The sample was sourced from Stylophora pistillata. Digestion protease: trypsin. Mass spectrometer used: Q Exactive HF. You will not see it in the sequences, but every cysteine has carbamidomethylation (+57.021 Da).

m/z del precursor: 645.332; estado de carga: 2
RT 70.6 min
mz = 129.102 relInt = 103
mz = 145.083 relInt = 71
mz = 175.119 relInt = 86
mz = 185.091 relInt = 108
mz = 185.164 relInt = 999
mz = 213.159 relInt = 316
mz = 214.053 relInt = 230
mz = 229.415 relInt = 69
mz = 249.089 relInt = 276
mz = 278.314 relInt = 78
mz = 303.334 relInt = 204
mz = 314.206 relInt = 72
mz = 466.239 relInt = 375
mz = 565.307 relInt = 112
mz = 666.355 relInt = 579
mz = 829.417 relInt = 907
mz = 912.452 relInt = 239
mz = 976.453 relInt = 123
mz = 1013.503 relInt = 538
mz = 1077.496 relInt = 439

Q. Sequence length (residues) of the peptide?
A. Residues: 10.

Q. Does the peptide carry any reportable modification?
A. Yes, the peptide bears oxidation on M4.

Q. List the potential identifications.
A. VITM(ox)YTVYQR (0.99)

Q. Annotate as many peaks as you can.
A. 175.119 y1 | 185.164 a2 | 213.159 b2 | 249.089 int. TM(ox) | 314.206 b3 | 466.239 y3 | 565.307 y4 | 666.355 y5 | 829.417 y6 | 912.452 y7-64 | 976.453 y7 | 1013.503 y8-64 | 1077.496 y8

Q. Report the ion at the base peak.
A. The peak at m/z 185.164 is a2: the first 2 residues (VI), charge 1+, minus CO.

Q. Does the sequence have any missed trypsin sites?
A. No, none.